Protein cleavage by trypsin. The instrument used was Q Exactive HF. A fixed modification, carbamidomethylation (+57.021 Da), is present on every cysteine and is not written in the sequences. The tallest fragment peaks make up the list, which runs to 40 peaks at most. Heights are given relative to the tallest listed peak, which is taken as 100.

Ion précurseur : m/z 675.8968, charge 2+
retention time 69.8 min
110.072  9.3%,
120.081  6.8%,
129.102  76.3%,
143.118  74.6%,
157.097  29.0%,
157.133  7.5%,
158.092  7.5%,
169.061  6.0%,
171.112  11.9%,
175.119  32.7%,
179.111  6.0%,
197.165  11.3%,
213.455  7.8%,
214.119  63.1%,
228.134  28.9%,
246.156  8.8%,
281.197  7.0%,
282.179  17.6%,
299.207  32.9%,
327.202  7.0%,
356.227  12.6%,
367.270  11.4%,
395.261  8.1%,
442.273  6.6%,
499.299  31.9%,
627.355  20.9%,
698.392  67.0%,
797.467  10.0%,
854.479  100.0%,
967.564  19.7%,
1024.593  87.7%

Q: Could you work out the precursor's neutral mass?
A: First m/z − 1.00728, then × 2: 1349.779 Da.

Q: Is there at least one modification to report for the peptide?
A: No.

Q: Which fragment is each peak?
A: 175.119 = y1; 246.156 = y2; 442.273 = y4; 499.299 = y5; 627.355 = y6; 698.392 = y7; 797.467 = y8; 854.479 = y9; 967.564 = y10; 1024.593 = y11; 157.097 = b2; 214.119 = b3; 327.202 = b4; 158.092 = y1-NH3; 129.102 = a2; 299.207 = a4; 143.118 = GI-CO internal; 171.112 = GI internal; 228.134 = GIG internal

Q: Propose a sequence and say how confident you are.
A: GVGIGLGVAQGPVAR
Posterior probability: 99%

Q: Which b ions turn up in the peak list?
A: b2, b3 and b4.

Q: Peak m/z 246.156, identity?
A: The ion y2 gives the peak at m/z 246.156; it corresponds to the last 2 residues (AR), charge 1+.